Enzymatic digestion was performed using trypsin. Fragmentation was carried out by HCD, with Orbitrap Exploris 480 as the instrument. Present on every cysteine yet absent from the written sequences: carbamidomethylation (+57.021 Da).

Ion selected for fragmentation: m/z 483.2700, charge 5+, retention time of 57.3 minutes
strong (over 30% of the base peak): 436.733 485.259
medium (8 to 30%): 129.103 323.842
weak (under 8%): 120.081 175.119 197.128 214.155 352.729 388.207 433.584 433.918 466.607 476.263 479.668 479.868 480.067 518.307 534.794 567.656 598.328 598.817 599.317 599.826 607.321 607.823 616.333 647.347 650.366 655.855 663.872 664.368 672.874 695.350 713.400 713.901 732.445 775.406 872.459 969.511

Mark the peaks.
{"175.119": "y1", "518.307": "y4", "647.347": "y5", "775.406": "y6", "388.207": "y6^2", "872.459": "y7", "436.733": "y7^2", "969.511": "y8", "485.259": "y8^2", "323.842": "y8^3", "534.794": "y9^2", "567.656": "y14^3", "598.328": "b5", "616.333": "b10^2", "672.874": "b11^2", "695.350": "b6-NH3", "607.823": "b10-NH3^2", "663.872": "b11-H2O^2", "664.368": "b11-NH3^2", "713.400": "b12-H2O^2", "713.901": "b12-NH3^2", "214.155": "a2", "479.668": "precursor-H2O^5", "479.868": "precursor-NH3^5", "197.128": "internal VP", "732.445": "internal PFKFLV", "120.081": "immonium F", "480.067": "precursor-NH3^5+i"}

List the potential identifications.
QIKNNNPFKFLVPPQESQKR 99%